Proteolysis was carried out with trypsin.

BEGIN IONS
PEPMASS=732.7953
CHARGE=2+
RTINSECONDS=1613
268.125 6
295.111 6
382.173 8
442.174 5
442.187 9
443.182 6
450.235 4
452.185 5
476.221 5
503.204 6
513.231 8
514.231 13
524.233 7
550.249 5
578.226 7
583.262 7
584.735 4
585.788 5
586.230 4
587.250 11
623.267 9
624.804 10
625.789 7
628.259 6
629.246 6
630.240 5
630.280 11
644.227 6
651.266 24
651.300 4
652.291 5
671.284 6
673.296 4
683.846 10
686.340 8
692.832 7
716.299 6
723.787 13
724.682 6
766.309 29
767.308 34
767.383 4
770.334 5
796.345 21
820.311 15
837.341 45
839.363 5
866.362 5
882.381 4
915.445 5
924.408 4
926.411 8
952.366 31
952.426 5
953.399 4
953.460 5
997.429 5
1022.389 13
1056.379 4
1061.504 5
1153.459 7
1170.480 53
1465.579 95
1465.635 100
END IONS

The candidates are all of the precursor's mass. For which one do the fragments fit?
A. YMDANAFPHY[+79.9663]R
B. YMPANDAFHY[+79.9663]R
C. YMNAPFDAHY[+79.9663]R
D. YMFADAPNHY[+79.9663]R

YMFADAPNHY[+79.9663]R, labeled D. b and y ions matched: 3 for A, 3 for B, 3 for C and 8 for D.

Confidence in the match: very strong, 99%
Peak labels: 766.309 y5; 837.341 y6; 952.366 y7; 1170.480 y9; 651.266 y10(2+); 295.111 b2; 442.174 b3; 796.345 b7; 820.311 y6-NH3; 503.204 y8-H2O(2+); 1153.459 y9-NH3; 723.787 p-H2O(2+)